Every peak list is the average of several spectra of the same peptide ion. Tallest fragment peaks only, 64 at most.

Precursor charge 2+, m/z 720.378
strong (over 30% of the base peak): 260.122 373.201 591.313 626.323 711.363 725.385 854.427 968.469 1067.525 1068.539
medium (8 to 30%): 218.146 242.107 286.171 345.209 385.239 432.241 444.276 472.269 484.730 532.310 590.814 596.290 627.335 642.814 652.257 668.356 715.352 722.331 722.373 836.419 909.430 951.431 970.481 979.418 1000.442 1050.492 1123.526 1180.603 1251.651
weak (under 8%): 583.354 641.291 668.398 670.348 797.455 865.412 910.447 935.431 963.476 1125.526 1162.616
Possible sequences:
  STALVNEGHVDVAK (firm)
Chemical formula: C61H102N18O22; Monoisotopic mass: 1438.7416 Da; Bonds covered: 11 of 13; Stretches of unproven order: S1-T2, A13-K14
Fragment ions: 218.146 y2 +AK, 432.241 y4 +DV, 668.356 y6 +HV, 725.385 y7 +G, 854.427 y8 +E, 968.469 y9 +N, 484.730 y9 2+, 1067.525 y10 +V, 1180.603 y11 +L, 590.814 y11 2+, 1251.651 y12 +A, 626.323 y12 2+, 260.122 b3 +STA, 373.201 b4 +L, 472.269 b5 +V, 715.352 b7 +NE, 909.430 b9 +GH, 1123.526 b11 +VD, 836.419 y8-H2O, 951.431 y9-NH3, 1050.492 y10-NH3, 1162.616 y11-H2O, 242.107 b3-H2O, 345.209 a4, 444.276 a5, 711.363 precursor-H2O 2+, 286.171 int. TAL, 385.239 int. TALV, 591.313 y11 2+ 13C, 910.447 b9 13C, 1068.539 y10 13C

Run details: Species sampled: Zea mays. Peptide fragmentation: CID.